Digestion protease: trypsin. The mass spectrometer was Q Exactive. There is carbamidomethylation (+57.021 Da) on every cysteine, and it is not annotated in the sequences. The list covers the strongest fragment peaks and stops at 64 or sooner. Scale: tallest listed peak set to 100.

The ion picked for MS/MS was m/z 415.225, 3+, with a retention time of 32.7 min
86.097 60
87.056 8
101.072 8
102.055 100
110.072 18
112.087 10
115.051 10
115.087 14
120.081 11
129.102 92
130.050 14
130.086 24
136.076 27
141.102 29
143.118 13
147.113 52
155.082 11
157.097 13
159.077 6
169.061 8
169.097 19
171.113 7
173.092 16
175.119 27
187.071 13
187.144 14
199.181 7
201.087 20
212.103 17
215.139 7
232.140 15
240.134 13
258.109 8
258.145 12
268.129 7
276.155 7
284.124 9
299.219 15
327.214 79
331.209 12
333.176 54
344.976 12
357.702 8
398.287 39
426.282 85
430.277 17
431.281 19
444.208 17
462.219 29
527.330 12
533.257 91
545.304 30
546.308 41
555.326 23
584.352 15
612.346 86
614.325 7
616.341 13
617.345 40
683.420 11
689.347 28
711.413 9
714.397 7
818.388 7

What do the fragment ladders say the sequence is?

The precursor at m/z 415.225 with charge 3+ has a neutral mass of 1242.653 Da.

We read the y series from the C-terminus, starting from water plus a proton (19.018):
y1 147.113: +128.095 = K
y2 276.155: +129.042 = E
y3 333.176: +57.021 = G
y4 462.219: +129.043 = E
y5 533.257: +71.038 = A
y? 689.347: +156.090 = a gap that may be R, or G + V (this step gives no order)
y? 818.388: +129.041 = E
From: last y ion; to: whole peptide (MH+); difference: 425.27 = unidentified residues

With a proton (1.007) as the starting point, the b ladder from the N-terminus reads:
b? 327.214: +326.207 = unidentified residues
b? 426.282: +99.068 = V
b? 555.326: +129.044 = E
b? 612.346: +57.020 = G
b? 711.413: +99.067 = V

From these steps alone: {326.207}VEGVAEGEK.

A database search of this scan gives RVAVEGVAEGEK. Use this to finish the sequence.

RVA accounts for the 326.207 gap (calc. 326.207).
Calculated mass 1242.657 Da; observed 1242.653 Da.

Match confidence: confident, 99%
Ions assigned:
102.06 → immonium E
112.09 → immonium R-NH3
120.08 → b2-NH3++
129.10 → y1-H2O+
130.09 → y1-NH3+
143.12 → int VA-CO
147.11 → y1+
157.10 → int GV
159.08 → int EG-CO
169.06 → int EG-H2O
171.11 → int VA
173.09 → int AE-CO
187.07 → int EG
201.09 → int AE
258.11 → int AEG
258.15 → y2-H2O+
276.16 → y2+
299.22 → a3+
327.21 → b3+
333.18 → y3+
398.29 → a4+
426.28 → b4+
444.21 → y4-H2O+
462.22 → y4+
527.33 → a5+
533.26 → y5+
555.33 → b5+
584.35 → a6+
612.35 → b6+
683.42 → a7+
689.35 → y7+
711.41 → b7+
818.39 → y8+